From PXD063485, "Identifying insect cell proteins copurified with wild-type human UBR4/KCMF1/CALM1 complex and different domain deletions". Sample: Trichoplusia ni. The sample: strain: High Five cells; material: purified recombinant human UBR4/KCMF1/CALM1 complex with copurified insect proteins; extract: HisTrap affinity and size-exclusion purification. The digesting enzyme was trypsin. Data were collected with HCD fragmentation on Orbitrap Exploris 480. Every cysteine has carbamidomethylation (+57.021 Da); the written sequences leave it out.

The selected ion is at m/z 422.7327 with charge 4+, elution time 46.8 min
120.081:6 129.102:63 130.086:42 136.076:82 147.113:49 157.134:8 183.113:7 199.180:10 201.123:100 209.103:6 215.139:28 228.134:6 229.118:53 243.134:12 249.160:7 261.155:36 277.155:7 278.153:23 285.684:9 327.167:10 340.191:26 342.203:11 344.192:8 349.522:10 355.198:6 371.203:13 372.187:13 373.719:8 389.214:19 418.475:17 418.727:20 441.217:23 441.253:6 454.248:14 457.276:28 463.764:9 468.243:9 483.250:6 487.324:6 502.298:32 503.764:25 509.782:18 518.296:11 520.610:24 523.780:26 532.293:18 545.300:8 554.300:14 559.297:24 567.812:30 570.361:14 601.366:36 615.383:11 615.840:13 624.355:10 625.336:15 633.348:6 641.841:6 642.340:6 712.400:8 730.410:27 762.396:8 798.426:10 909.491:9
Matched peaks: 147.11 -> y1, 278.15 -> y2, 441.22 -> y3, 554.30 -> y4, 625.34 -> y5, 762.40 -> y6, 520.61 -> y12³⁺, 463.76 -> b7²⁺, 532.29 -> b8²⁺, 355.20 -> b8³⁺, 567.81 -> b9²⁺, 624.36 -> b10²⁺, 129.10 -> y1-H2O, 130.09 -> y1-NH3, 340.19 -> b3-NH3, 633.35 -> b5-NH3, 373.72 -> b6-NH3²⁺, 909.49 -> b7-NH3, 523.78 -> b8-NH3²⁺, 559.30 -> b9-NH3²⁺, 615.84 -> b10-NH3²⁺, 418.48 -> parent-NH3⁴⁺, 136.08 -> imm(Y), 418.73 -> parent-NH3⁴⁺+i
Interpretation: KIDRHLYHALYMK
Confidence: high
Could also be: none close
Formula: C78H122N22O18S
Calculated monoisotopic mass: 1686.9028 Da
Precursor mass error: -0.7 ppm
Bonds covered: 7 of 12
Order not shown by the fragments: I2-Y7